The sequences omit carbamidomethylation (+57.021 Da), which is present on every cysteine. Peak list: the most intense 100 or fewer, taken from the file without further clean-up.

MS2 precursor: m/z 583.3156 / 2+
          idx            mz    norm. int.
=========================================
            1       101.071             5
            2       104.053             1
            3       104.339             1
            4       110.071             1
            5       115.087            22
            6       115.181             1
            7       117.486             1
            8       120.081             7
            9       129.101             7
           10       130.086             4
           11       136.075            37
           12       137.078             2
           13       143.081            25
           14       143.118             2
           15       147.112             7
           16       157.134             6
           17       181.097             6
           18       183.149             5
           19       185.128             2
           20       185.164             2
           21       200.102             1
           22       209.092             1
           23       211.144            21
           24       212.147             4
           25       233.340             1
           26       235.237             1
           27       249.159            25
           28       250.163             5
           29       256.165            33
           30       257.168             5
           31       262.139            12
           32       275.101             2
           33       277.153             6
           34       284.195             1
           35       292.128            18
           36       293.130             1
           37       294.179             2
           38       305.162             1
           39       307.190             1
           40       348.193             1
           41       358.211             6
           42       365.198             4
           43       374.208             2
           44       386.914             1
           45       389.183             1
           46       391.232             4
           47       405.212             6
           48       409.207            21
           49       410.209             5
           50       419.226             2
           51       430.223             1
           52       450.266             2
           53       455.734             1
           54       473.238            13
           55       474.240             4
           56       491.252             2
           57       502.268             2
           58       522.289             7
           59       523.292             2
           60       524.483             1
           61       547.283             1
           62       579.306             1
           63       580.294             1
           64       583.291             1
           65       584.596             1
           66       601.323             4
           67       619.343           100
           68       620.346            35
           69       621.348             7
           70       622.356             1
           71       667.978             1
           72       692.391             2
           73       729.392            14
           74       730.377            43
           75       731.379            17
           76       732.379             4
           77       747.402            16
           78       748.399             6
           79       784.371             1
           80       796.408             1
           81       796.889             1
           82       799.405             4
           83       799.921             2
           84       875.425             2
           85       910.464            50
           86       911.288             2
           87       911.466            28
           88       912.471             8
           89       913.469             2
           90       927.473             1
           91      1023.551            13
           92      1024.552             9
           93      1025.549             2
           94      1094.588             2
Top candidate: (+43.01)-VLYQPLFDK
Confidence in the match: confident
Elemental formula: C56H84N12O15 | Explained intensity: 91% | From protein: Nucleosome assembly protein 1-like 1 (NAP1L1, P55209) | Location: 108-116 | Organism: Homo sapiens | Neutral mass: 1164.617 Da
Labelled peaks: y1 = 147.112 | y2 = 262.139 | y3 = 409.207 | y4 = 522.289 | y5 = 619.343 | y6 = 747.402 | y6^2+ = 374.208 | y7 = 910.464 | y7^2+ = 455.734 | y8 = 1023.551 | b1 = 143.081 | b2 = 256.165 | b3 = 419.226 | b4 = 547.283 | y1-H2O = 129.101 | y1-NH3 = 130.086 | y6-H2O = 729.392 | y6-NH3 = 730.377 | y6-H2O^2+ = 365.198 | a1 = 115.087 | a3 = 391.232 | internal PL-CO = 183.149 | internal PL = 211.144 | internal LY-CO = 249.159 | internal LY = 277.153 | internal YQ = 292.128 | internal PLF = 358.211 | internal YQP = 389.183 | internal LYQ = 405.212 | internal PLFD = 473.238 | immonium Q = 101.071 | immonium F = 120.081 | immonium Y = 136.075 | immonium Y isotope = 137.078 | internal PL isotope = 212.147 | internal LY-CO isotope = 250.163 | b2 isotope = 257.168 | internal YQ isotope = 293.130 | y3 isotope = 410.209 | internal PLFD isotope = 474.240 | y4 isotope = 523.292 | y5 isotope = 620.346 | y5 2nd isotope = 621.348 | y5 3rd isotope = 622.356 | y6-NH3 isotope = 731.379 | y6-NH3 2nd isotope = 732.379 | y6 isotope = 748.399 | y7 isotope = 911.466 | y7 2nd isotope = 912.471 | y7 3rd isotope = 913.469 | y8 isotope = 1024.552 | y8 2nd isotope = 1025.549

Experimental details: The material is from Homo sapiens. Recorded for this sample: extract: whole proteome; method: triplex SILAC (light/medium/heavy), basic reversed-phase fractionation, Q Exactive; silac mix: light lenalidomide 1 uM, medium lenalidomide 10 uM, heavy DMSO; fraction: 10. The technique used to fragment the peptides was HCD.